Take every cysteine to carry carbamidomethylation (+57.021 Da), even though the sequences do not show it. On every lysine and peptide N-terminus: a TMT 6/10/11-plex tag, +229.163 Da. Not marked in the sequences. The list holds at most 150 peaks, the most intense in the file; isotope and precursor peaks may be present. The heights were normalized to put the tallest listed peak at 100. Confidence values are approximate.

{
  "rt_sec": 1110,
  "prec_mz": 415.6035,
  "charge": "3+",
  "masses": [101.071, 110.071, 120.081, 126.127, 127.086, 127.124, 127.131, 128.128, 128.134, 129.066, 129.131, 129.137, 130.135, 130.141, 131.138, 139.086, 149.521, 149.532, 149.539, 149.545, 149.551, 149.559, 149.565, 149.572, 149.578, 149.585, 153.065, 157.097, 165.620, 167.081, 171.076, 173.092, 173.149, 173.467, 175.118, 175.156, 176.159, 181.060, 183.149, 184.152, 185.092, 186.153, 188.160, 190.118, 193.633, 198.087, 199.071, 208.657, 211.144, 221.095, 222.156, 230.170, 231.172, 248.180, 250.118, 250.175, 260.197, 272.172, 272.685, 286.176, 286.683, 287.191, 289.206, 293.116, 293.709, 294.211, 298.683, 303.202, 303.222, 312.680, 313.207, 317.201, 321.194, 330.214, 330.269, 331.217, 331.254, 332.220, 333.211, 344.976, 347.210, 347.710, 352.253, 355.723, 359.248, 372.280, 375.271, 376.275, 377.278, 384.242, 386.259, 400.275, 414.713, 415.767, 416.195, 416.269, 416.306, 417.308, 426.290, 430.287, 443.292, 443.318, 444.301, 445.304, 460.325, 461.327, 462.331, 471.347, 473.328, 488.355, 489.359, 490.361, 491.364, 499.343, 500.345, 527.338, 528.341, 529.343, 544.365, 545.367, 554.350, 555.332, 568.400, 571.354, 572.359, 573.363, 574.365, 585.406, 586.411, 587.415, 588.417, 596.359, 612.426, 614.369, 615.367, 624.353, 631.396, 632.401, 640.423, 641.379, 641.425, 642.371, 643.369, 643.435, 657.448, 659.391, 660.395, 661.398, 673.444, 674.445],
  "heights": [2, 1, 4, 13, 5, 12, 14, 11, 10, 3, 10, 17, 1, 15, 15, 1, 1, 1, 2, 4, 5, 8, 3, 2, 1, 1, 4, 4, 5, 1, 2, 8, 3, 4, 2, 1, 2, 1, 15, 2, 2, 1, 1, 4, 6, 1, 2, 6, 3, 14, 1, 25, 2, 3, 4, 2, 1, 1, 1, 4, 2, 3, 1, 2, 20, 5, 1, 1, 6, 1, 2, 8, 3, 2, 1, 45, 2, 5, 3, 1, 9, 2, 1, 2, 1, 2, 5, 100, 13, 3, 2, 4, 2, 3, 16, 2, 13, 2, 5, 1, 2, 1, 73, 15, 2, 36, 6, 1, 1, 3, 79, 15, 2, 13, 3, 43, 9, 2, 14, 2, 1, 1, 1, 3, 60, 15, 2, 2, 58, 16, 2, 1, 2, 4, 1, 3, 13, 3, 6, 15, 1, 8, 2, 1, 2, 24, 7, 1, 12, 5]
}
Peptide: TLQSPLK
Assignment confidence: confident
Mods: only the fixed ones; Formula: C51[13C]8H103N11[15N]2O15; Explained intensity: 69%; Protein match: mRNA export factor GLE2 (GLE2, G0SEA3); Location: 198-204; Species: Chaetomium thermophilum; Neutral mass: 1243.789 Da; Order not shown by the fragments: none
Peaks accounted for: 376.28 y1, 489.36 y2, 586.41 y3, 293.71 y3^2, 673.44 y4, 331.22 b1, 444.30 b2, 572.36 b3, 659.39 b4, 359.25 y1-NH3, 471.35 y2-H2O, 568.40 y3-H2O, 426.29 b2-H2O, 554.35 b3-H2O, 555.33 b3-NH3, 641.38 b4-H2O, 642.37 b4-NH3, 303.22 a1, 544.37 a3, 631.40 a4, 157.10 internal SP-CO, 167.08 internal SP-H2O, 183.15 internal PL-CO, 185.09 internal SP, 211.14 internal PL, 101.07 immonium Q, 230.17 intact tag, 126.13 tag reporter, 127.12 tag reporter, 127.13 tag reporter, 128.13 tag reporter, 128.13 tag reporter, 129.13 tag reporter, 129.14 tag reporter, 130.14 tag reporter, 130.14 tag reporter, 131.14 tag reporter, 184.15 internal PL-CO isotope, 231.17 intact tag isotope, 294.21 y3^2 isotope, 332.22 b1 isotope, 377.28 y1 isotope, 445.30 b2 isotope, 490.36 y2 isotope, 491.36 y2 2nd isotope, 545.37 a3 isotope, 573.36 b3 isotope, 574.37 b3 2nd isotope, 587.42 y3 isotope, 588.42 y3 2nd isotope, 632.40 a4 isotope, 643.37 b4-NH3 isotope, 660.40 b4 isotope, 661.40 b4 2nd isotope, 674.45 y4 isotope

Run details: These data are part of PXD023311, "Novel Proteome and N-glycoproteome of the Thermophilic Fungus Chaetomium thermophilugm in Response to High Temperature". Species sampled: Thermochaetoides thermophila. Digest: trypsin. Note that the data were acquired on Q Exactive Plus with HCD fragmentation.